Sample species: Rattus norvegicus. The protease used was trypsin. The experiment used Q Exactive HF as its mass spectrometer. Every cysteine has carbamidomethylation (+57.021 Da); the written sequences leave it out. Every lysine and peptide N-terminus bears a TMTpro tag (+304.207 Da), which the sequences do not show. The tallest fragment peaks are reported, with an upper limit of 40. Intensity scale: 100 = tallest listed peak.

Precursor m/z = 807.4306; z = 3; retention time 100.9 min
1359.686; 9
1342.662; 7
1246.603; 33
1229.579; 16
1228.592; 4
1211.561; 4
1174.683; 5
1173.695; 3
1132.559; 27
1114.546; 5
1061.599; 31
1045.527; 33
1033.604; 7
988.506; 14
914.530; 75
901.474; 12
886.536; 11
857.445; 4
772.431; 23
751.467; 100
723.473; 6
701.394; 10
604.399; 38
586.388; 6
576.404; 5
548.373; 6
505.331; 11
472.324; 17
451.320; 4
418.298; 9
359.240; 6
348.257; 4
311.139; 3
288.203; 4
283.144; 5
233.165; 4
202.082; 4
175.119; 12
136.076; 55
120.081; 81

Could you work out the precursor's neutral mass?
2419.270 Da; that is (m/z − 1.00728) times 3.

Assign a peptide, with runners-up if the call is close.
* LSVFYFLNSGSEANDLALR | confident, 99%

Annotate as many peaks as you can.
m/z 120.081: imm(F)
m/z 136.076: imm(Y)
m/z 175.119: y1
m/z 202.082: internal-NS
m/z 283.144: internal-FY-CO
m/z 288.203: y2
m/z 311.139: internal-FY
m/z 359.240: y3
m/z 418.298: b1
m/z 472.324: y4
m/z 505.331: b2
m/z 576.404: a3
m/z 586.388: b3-H2O
m/z 604.399: b3
m/z 701.394: y6
m/z 723.473: a4
m/z 751.467: b4
m/z 772.431: y7
m/z 886.536: a5
m/z 901.474: y8
m/z 914.530: b5
m/z 988.506: y9
m/z 1033.604: a6
m/z 1045.527: y10
m/z 1061.599: b6
m/z 1114.546: y11-H2O
m/z 1132.559: y11
m/z 1174.683: b7
m/z 1228.592: y12-H2O
m/z 1229.579: y12-NH3
m/z 1246.603: y12
m/z 1342.662: y13-NH3
m/z 1359.686: y13

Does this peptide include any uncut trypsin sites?
None were missed.

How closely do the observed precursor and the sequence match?
That is an error of -0.3 ppm, since the calculated m/z is 807.4309.

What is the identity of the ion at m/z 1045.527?
m/z: 1045.527 | Ion: y10 | Description: the last 10 residues (GSEANDLALR), charge 1+